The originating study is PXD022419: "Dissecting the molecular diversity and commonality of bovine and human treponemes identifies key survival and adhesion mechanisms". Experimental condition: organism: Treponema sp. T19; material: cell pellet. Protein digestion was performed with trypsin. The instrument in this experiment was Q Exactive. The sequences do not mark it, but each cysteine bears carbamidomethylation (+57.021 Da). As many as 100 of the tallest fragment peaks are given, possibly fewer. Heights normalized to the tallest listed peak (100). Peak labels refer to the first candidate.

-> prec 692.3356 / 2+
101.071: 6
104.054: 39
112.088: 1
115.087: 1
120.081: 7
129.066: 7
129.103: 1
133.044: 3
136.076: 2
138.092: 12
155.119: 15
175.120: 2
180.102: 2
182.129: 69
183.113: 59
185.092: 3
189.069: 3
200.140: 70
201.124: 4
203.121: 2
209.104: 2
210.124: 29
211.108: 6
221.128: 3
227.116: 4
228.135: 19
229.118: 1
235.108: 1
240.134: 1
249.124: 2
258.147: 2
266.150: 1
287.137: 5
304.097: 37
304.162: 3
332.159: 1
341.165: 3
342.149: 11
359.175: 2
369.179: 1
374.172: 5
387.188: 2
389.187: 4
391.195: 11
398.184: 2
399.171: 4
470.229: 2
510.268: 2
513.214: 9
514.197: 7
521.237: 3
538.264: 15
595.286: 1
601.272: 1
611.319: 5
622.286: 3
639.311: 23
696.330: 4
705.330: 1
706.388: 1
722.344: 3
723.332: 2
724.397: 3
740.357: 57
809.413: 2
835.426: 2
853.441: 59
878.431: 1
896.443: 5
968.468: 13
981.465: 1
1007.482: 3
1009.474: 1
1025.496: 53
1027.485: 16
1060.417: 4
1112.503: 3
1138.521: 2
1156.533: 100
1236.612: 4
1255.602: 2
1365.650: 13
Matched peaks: 304.16 (y2 +RE), 391.20 (y3 +S), 538.26 (y4 +F), 639.31 (y5 +T), 740.36 (y6 +T), 853.44 (y7 +I), 968.47 (y8 +D), 1025.50 (y9 +G), 1156.53 (y10 +M), 1255.60 (y11 +V), 228.14 (b2 +QV), 359.18 (b3 +M), 1236.61 (b11), 287.14 (y2-NH3), 374.17 (y3-NH3), 521.24 (y4-NH3), 622.29 (y5-NH3), 722.34 (y6-H2O), 723.33 (y6-NH3), 835.43 (y7-H2O), 1007.48 (y9-H2O), 1138.52 (y10-H2O), 210.12 (b2-H2O), 211.11 (b2-NH3), 341.17 (b3-H2O), 342.15 (b3-NH3), 398.18 (b4-H2O), 399.17 (b4-NH3), 513.21 (b5-H2O), 514.20 (b5-NH3), 101.07 (a1), 200.14 (a2), 189.07 (internal MG), 201.12 (internal DI-CO), 221.13 (internal TF-CO), 229.12 (internal DI), 235.11 (internal FS), 249.12 (internal TF), 304.10 (internal MGD), 387.19 (internal GDIT), 104.05 (imm(M)), 112.09 (imm(R-NH3)), 120.08 (imm(F))
Rank 1: QVMGDITTFSRE
Confidence: high
Alternative assignments: none close
Explained intensity: 71% | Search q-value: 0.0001 | Measured neutral mass: 1382.657 Da | Order not fixed by the main ion series: none